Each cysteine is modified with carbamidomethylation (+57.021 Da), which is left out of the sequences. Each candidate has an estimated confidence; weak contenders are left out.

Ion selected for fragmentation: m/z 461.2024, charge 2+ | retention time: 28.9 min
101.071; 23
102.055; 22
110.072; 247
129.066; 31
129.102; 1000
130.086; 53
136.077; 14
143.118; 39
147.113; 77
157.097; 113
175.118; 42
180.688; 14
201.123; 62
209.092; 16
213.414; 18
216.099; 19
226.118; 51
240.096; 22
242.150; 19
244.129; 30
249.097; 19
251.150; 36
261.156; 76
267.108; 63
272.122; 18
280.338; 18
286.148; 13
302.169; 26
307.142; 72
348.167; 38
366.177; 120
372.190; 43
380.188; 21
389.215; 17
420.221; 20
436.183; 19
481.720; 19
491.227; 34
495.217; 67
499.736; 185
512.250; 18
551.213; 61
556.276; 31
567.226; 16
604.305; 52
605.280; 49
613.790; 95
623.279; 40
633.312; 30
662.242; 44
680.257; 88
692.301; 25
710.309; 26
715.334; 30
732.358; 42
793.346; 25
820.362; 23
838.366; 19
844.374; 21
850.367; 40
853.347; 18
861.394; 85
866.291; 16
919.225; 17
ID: AGLEDECK (prob. 99%)
Molecular formula: C36H60N10O16S
Theoretical neutral mass: 920.3909 Da
Error: -0.8 ppm
Explained intensity: 44%
Cleavages seen: 7 of 7
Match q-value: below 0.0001
Protein: Transport and Golgi organization protein 1 homolog (Mia3, Q8BI84)
Residues: 1534-1541
Protein's organism: Mus musculus
Measured neutral mass: 920.390 Da
Peaks accounted for: 147.113 -> y1 +K, 307.142 -> y2 +C, 436.183 -> y3 +E, 551.213 -> y4 +D, 680.257 -> y5 +E, 793.346 -> y6 +L, 850.367 -> y7 +G, 129.066 -> b2 +AG, 242.150 -> b3 +L, 129.102 -> y1-H2O, 130.086 -> y1-NH3, 267.108 -> y4-H2O++, 662.242 -> y5-H2O, 101.071 -> a2, 102.055 -> immonium E

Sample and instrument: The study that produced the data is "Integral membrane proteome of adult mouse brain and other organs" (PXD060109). Sample: Mus musculus. Sample conditions: genotype: wild type; material: spleen; extract: integral membrane fraction (carbonate-extracted); time: adult. Cleavage enzyme: trypsin.